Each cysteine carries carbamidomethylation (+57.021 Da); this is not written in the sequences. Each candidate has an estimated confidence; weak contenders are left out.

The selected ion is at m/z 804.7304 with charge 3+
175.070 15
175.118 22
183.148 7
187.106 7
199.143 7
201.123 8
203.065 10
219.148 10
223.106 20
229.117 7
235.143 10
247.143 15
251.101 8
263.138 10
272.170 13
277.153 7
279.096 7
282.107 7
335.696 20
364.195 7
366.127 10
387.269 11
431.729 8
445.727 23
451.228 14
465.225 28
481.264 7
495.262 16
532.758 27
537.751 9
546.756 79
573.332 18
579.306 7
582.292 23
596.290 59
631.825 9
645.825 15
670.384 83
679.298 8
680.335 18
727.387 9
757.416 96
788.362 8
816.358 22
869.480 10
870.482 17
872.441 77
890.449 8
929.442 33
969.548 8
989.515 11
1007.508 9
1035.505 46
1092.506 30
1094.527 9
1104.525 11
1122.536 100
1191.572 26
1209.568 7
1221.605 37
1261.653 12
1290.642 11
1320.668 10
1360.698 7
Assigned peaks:
175.12	y1+ +R
387.27	y3+ +IV
573.33	y5+ +GE
670.38	y6+ +P
335.70	y6++
757.42	y7+ +S
872.44	y8+ +D
1035.51	y9+ +Y
1122.54	y10+ +S
1221.61	y11+ +V
1320.67	y12+ +V
203.07	b2+ +DS
679.30	b6+
816.36	b7+ +H
929.44	b8+ +L
465.23	b8++
1092.51	b9+ +Y
546.76	b9++
1191.57	b10+ +V
596.29	b10++
1290.64	b11+ +V
645.83	b11++
1104.53	y10-H2O+
282.11	b3-H2O+
537.75	b9-H2O++
680.34	b12-H2O++
175.07	a2+
788.36	a7+
187.11	int. VS
199.14	int. VV
223.11	int. SY-CO
235.14	int. YV-CO
251.10	int. SY
263.14	int. YV
277.15	int. LY
279.10	int. YD
366.13	int. SYD
727.39	int. PLEHHL
Call: DSPLEHHLYVVSYDSPGEIVR (prob. 99%)
Molecular formula: C108H162N28O35
Theoretical neutral mass: 2411.1757 Da
Matched intensity: 77%
Cleavages seen: 14 of 20
Species: Sparus aurata

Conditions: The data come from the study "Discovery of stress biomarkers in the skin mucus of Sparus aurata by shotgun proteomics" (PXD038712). Species sampled: Sparus aurata. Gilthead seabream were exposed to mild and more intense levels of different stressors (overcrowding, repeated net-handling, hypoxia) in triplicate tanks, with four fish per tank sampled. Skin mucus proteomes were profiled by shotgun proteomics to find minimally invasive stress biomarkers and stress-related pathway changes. Conditions of this sample: material: skin mucus; treatment: hypoxia. Proteins were cut into peptides with trypsin. Acquisition instrument: Q Exactive.